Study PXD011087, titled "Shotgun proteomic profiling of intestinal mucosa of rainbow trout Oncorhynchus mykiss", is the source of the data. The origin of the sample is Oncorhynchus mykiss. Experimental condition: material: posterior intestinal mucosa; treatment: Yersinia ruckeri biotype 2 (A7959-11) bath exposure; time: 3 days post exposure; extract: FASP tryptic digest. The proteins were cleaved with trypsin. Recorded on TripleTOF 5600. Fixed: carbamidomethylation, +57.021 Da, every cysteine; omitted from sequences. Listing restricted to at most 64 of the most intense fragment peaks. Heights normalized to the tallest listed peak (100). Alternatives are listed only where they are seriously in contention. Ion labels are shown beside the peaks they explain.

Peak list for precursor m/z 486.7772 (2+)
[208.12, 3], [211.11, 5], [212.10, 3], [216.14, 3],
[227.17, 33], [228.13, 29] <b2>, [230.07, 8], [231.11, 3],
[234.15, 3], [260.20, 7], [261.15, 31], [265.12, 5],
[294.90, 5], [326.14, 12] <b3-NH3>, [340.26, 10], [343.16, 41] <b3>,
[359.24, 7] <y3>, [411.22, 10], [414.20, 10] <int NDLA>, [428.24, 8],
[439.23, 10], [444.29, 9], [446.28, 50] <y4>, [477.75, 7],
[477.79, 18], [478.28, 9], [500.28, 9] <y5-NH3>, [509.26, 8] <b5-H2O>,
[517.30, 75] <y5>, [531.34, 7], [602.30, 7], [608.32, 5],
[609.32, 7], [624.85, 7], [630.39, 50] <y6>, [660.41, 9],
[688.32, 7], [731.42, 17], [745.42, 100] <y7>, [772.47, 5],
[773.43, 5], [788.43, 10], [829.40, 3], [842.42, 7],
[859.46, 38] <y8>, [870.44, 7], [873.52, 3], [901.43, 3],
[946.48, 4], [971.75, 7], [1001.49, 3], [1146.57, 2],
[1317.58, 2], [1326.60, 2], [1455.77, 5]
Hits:
1. LNDLASAIR - 0.99
Modified residues: none
Elemental formula: C41H73N13O14
Monoisotopic mass: 971.5400 Da
Intensity explained: 57%
Neutral mass: 971.540 Da